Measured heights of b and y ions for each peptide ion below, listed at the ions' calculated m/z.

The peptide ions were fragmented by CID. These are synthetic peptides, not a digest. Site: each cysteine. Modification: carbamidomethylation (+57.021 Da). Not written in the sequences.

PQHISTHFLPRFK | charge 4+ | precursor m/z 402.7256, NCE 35
147.113	2	y_1
150.766	1	y_3^3
182.092	2	b_3^2
183.117	1	y_4^3
225.645	1	y_3^2
226.119	13	b_2
238.634	6	b_4^2
267.805	2	b_7^3
274.171	17	y_4^2
282.150	12	b_5^2
294.181	2	y_2
315.520	14	y_7^3
316.828	19	b_8^3
330.713	5	y_5^2
332.674	4	b_6^2
349.203	6	y_8^3
354.522	28	b_9^3
363.178	27	b_3
378.214	12	y_9^3
401.204	1	b_7^2
415.908	19	y_10^3
450.282	2	y_3
461.595	74	y_11^3
472.777	23	y_7^2
474.738	57	b_8^2
487.930	7	b_12^3
504.281	3	y_12^3
523.301	12	y_8^2
531.280	11	b_9^2
547.335	100	y_4
563.294	3	b_5
566.817	27	y_9^2
579.806	1	b_10^2
623.359	8	y_10^2
660.419	8	y_5
664.341	3	b_6
801.400	2	b_7
807.488	7	y_6
948.469	1	b_8

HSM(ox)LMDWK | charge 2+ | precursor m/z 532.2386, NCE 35
225.098	8	b_2
243.112	2	b_4^2
290.133	1	y_4^2
333.192	95	y_2
366.146	1	b_6^2
372.134	1	b_3
420.193	1	y_6^2
459.186	3	b_7^2
485.218	1	b_4
579.260	3	y_4
616.258	3	b_5
692.344	1	y_5
731.285	100	b_6
839.379	16	y_6
917.364	12	b_7
926.411	21	y_7

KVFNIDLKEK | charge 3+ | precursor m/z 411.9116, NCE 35
147.113	4	y_1
202.629	1	y_3^2
228.171	2	b_2
245.145	1	b_4^2
259.171	100	y_4^2
276.155	5	y_2
301.687	1	b_5^2
316.684	6	y_5^2
359.200	2	b_6^2
373.226	4	y_6^2
375.239	3	b_3
404.250	9	y_3
430.248	3	y_7^2
479.790	1	b_8^2
489.282	11	b_4
503.782	44	y_8^2
517.334	17	y_4
544.311	14	b_9^2
553.316	53	y_9^2
602.366	4	b_5
632.361	23	y_5
717.393	25	b_6
745.445	2	y_6
830.477	2	b_7
859.488	3	y_7
958.572	1	b_8
1006.557	1	y_8

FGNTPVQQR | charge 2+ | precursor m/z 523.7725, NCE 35
175.119	2	y_1
205.097	3	b_2
303.178	8	y_2
314.182	3	y_5^2
319.140	8	b_3
364.706	1	y_6^2
420.188	35	b_4
421.728	9	y_7^2
431.236	10	y_3
450.238	3	y_8^2
530.305	2	y_4
616.309	2	b_6
627.357	100	y_5
728.405	15	y_6
744.367	2	b_7
842.448	3	y_7
872.426	1	b_8
899.469	2	y_8

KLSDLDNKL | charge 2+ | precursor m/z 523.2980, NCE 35
242.186	13	b_2
245.137	1	y_4^2
260.197	6	y_2
279.168	1	b_5^2
329.218	6	b_3
336.682	1	b_6^2
359.193	1	y_6^2
374.240	70	y_3
393.703	1	b_7^2
444.245	31	b_4
457.751	23	b_8^2
459.251	1	y_8^2
489.267	9	y_4
557.329	19	b_5
602.351	29	y_5
672.356	100	b_6
717.378	5	y_6
786.399	27	b_7
804.410	49	y_7
914.494	18	b_8
917.494	38	y_8

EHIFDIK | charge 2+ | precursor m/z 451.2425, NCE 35
147.113	5	y_1
260.197	100	y_2
261.650	1	y_4^2
267.109	7	b_2
375.224	4	y_3
380.193	7	b_3
386.721	5	y_6^2
522.292	14	y_4
527.261	1	b_4
635.376	21	y_5
642.288	84	b_5
755.372	3	b_6
772.435	1	y_6

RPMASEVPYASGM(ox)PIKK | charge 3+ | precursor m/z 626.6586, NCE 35
193.104	1	b_3^2
243.176	1	y_4^2
254.161	1	b_2
272.139	1	b_5^2
275.208	2	y_2
336.660	2	b_6^2
345.204	1	y_6^2
385.202	1	b_3
386.195	8	b_7^2
388.720	4	y_7^2
424.239	7	y_8^2
434.721	15	b_8^2
456.239	3	b_4
485.345	8	y_4
505.771	3	y_9^2
516.253	6	b_9^2
543.271	2	b_5
551.771	12	b_10^2
554.297	71	y_10^2
595.287	4	b_11^2
603.831	7	y_11^2
632.380	1	y_5
668.352	1	y_12^2
672.313	36	b_6
689.401	12	y_6
697.316	2	b_13^2
711.869	1	y_13^2
745.842	1	b_14^2
747.387	1	y_14^2
771.382	100	b_7
776.433	28	y_7
802.384	5	b_15^2
812.907	1	y_15^2
847.471	28	y_8
861.434	6	y_16^2
866.431	3	b_16^2
868.435	1	b_8
1010.534	10	y_9
1031.498	7	b_9
1102.535	3	b_10
1107.587	17	y_10
1189.567	1	b_11
1246.589	1	b_12
1393.624	1	b_13

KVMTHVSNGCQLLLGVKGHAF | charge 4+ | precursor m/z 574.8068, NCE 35
166.086	3	y_1
180.109	1	b_3^2
187.104	1	y_5^3
216.106	1	y_4^2
220.127	1	y_6^3
228.171	1	b_2
237.123	5	y_2
239.134	1	y_7^3
276.829	5	y_8^3
280.153	1	y_5^2
299.163	4	b_5^2
314.524	1	y_9^3
329.687	3	y_6^2
348.697	6	b_6^2
352.218	1	y_10^3
358.198	5	y_7^2
359.211	1	b_3
372.176	1	b_10^3
374.182	3	y_3
392.213	5	b_7^2
394.905	1	y_11^3
414.740	13	y_8^2
414.862	13	b_11^3
431.204	8	y_4
448.248	1	y_12^3
449.234	2	b_8^2
452.557	6	b_12^3
460.259	4	b_4
467.255	2	y_13^3
471.282	3	y_9^2
477.745	8	b_9^2
490.251	5	b_13^3
505.270	9	y_14^3
527.946	6	b_14^3
534.280	8	y_15^3
557.760	21	b_10^2
559.299	15	y_5
567.303	17	y_16^3
597.318	14	b_5
612.989	15	y_17^3
621.790	11	b_11^2
622.674	12	b_17^3
641.682	3	b_18^3
646.672	9	y_18^3
658.367	7	y_6
671.869	3	y_12^2
678.332	52	b_12^2
690.352	34	y_19^3
696.386	7	b_6
700.379	10	y_13^2
711.047	26	b_20^3
715.389	33	y_7
723.375	100	y_20^3
734.874	17	b_13^2
757.401	16	y_14^2
783.418	6	b_7
800.917	47	y_15^2
819.926	4	b_15^2
828.473	23	y_8
850.451	7	y_16^2
869.461	7	b_16^2
897.461	1	b_8
918.981	3	y_17^2
933.508	1	b_17^2
941.557	6	y_9
954.483	1	b_9
962.019	1	b_18^2
969.504	2	y_18^2
1054.641	1	y_10
1084.559	1	y_20^2
1114.513	1	b_10
1182.699	1	y_11
1242.572	1	b_11

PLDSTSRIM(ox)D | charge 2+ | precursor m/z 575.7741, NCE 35
211.144	13	b_2
281.080	8	y_2
319.152	1	y_5^2
326.171	24	b_3
369.676	1	y_6^2
379.196	2	b_7^2
394.164	7	y_3
413.192	8	y_7^2
413.203	8	b_4
435.738	5	b_8^2
470.706	1	y_8^2
509.255	50	b_9^2
514.251	4	b_5
527.248	2	y_9^2
550.265	6	y_4
601.283	1	b_6
637.297	24	y_5
738.345	20	y_6
757.384	14	b_7
825.377	34	y_7
870.468	20	b_8
940.404	100	y_8
1017.503	1	b_9
1053.488	13	y_9

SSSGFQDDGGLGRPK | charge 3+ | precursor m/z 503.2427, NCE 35
147.113	2	y_1
175.071	10	b_2
229.148	1	y_4^2
244.166	5	y_2
262.103	1	b_3
285.690	1	y_5^2
314.200	1	y_6^2
319.125	1	b_4
342.711	6	y_7^2
400.225	4	y_8^2
400.267	4	y_3
457.288	4	y_4
457.738	4	y_9^2
466.193	2	b_5
521.767	9	y_10^2
570.372	1	y_5
594.252	1	b_6
595.302	7	y_11^2
623.812	42	y_12^2
627.394	1	y_6
667.328	100	y_13^2
681.308	1	b_14^2
684.415	1	y_7
709.279	1	b_7
710.844	8	y_14^2
799.442	1	y_8
824.306	1	b_8
914.469	1	y_9
938.349	1	b_10

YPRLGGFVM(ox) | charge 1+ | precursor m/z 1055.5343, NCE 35
412.190	1	y_3
417.224	5	b_3
469.212	2	y_4
526.233	1	y_5
530.309	2	b_4
587.330	3	b_5
639.317	2	y_6
644.352	3	b_6
791.420	8	b_7
795.418	41	y_7
890.488	100	b_8
892.471	3	y_8

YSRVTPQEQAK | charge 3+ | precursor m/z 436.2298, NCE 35
147.113	1	y_1
204.106	1	b_3^2
218.150	1	y_2
238.129	1	y_4^2
251.103	2	b_2
253.640	1	b_4^2
302.158	1	y_5^2
304.164	24	b_5^2
346.208	3	y_3
350.685	100	y_6^2
352.690	7	b_6^2
401.209	5	y_7^2
416.719	16	b_7^2
450.743	1	y_8^2
475.251	26	y_4
481.241	5	b_8^2
506.272	4	b_4
528.793	6	y_9^2
545.270	3	b_9^2
572.309	26	y_10^2
580.788	2	b_10^2
603.310	10	y_5
607.320	41	b_5
700.362	34	y_6
704.373	1	b_6
801.410	1	y_7
832.431	1	b_7
900.479	1	y_8
961.474	1	b_8
1056.580	1	y_9